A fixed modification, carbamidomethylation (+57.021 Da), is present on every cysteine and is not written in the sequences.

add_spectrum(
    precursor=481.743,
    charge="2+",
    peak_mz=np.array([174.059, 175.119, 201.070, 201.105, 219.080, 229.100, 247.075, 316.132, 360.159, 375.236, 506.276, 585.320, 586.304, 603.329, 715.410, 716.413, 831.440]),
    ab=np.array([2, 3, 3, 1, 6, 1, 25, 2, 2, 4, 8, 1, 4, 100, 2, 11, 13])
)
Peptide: MDIPMSLR
Probability correct: 0.99
Mods: none
Cleavages seen: 6 of 7
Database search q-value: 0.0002
From protein: Uncharacterized protein LOC113500244 (LOC113500244, A0A7E5W8D7)
Organism: Trichoplusia ni
Neutral mass: 961.471 Da
Assigned peaks:
y5 603.329
b2 247.075
y7 831.440
y6 716.413
y4 506.276
a2 219.080
y5-NH3 586.304
y3 375.236
y1 175.119
b3 360.159
int. PMS 316.132
int. PM-CO 201.105
y5-H2O 585.320
int. PM 229.100

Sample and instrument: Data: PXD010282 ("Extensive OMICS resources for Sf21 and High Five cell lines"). Species in the dataset: Spodoptera frugiperda and Trichoplusia ni. Sample conditions: strain: High Five; material: cells; extract: tryptic peptides, high pH reversed-phase prefractionated; method: MaxQuant Andromeda peak list, HCD FTMS. The protein sample was treated with trypsin for digestion. Fragments with a clear isotope pattern were recalculated as singly charged ions.